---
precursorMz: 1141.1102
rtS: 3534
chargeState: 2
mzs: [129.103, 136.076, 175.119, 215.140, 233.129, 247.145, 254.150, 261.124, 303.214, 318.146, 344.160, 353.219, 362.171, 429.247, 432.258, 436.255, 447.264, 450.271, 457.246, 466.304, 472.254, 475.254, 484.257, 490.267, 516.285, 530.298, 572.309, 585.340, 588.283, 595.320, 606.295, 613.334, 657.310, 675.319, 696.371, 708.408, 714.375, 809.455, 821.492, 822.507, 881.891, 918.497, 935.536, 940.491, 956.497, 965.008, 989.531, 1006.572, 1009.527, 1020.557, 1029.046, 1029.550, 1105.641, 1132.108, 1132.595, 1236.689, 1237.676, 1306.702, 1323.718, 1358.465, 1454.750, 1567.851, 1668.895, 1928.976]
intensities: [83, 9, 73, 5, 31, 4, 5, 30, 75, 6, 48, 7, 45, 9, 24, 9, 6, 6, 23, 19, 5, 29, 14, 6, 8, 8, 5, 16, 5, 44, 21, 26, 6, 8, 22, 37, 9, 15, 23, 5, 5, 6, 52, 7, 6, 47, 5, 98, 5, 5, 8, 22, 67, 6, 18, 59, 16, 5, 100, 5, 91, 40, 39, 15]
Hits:
* [Gln->pyro-Glu]-QIKPYTLMSMVANLLYEKR	0.99
Modifications: cyclisation to pyroglutamate on the N-terminus | Monoisotopic mass: 2280.2010 Da | Intensity explained: 82% | Observed mass: 2280.206 Da | Stretches of unproven order: Q1-I2
Identified fragments: 175.119 y1, 303.214 y2, 432.258 y3, 595.320 y4, 708.408 y5, 821.492 y6, 935.536 y7, 1006.572 y8, 1105.641 y9, 1236.689 y10, 1323.718 y11, 1454.750 y12, 1567.851 y13, 1668.895 y14, 1928.976 y16, 965.008 y16^2+, 1029.046 y17^2+, 353.219 b3, 450.271 b4, 613.334 b5, 714.375 b6, 918.497 y7-NH3, 989.531 y8-NH3, 1306.702 y11-NH3, 956.497 y16-NH3^2+, 1020.557 y17-NH3^2+, 696.371 b6-H2O, 809.455 b7-H2O, 940.491 b8-H2O, 585.340 a5, 1132.108 p-H2O^2+, 1132.595 p-NH3^2+, 215.140 internal TL, 233.129 internal PY-CO, 261.124 internal PY, 344.160 internal PYT-H2O, 362.171 internal PYT, 475.254 internal PYTL, 490.267 internal KPYT, 606.295 internal PYTLM, 136.076 imm(Y)

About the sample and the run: Material from Homo sapiens was analysed. Protease for the digest: trypsin. These are HCD spectra.